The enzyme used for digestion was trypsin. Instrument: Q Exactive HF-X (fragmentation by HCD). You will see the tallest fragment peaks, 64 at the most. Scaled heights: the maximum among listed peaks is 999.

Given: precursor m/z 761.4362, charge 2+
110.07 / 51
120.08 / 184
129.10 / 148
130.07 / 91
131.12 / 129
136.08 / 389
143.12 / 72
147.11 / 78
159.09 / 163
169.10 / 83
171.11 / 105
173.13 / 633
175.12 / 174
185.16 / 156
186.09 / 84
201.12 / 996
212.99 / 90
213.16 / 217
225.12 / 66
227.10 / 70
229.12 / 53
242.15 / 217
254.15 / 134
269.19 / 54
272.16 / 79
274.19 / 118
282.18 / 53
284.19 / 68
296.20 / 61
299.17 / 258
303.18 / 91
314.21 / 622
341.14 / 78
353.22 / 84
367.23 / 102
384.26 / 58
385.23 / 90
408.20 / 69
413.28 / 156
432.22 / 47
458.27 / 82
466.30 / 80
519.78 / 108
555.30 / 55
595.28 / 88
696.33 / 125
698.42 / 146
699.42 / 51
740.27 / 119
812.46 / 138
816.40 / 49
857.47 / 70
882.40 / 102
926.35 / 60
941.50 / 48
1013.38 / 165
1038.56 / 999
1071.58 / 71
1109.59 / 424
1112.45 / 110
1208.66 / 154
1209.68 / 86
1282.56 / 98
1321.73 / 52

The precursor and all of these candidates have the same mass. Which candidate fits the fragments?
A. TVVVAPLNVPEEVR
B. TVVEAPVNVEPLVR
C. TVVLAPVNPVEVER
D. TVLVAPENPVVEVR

Option D.

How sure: near certain
Fragment matches:
mz,ion
175.12,y1
274.19,y2
698.42,y6
812.46,y7
941.50,y8
1038.56,y9
519.78,y9++
1109.59,y10
555.30,y10++
1208.66,y11
1321.73,y12
201.12,b2
314.21,b3
413.28,b4
296.20,b3-H2O
466.30,b5-H2O
173.13,a2
143.12,int VA-CO
169.10,int AP
171.11,int VA
185.16,int VL-CO
213.16,int VL
227.10,int PE
229.12,int VE
284.19,int LVA
341.14,int PEN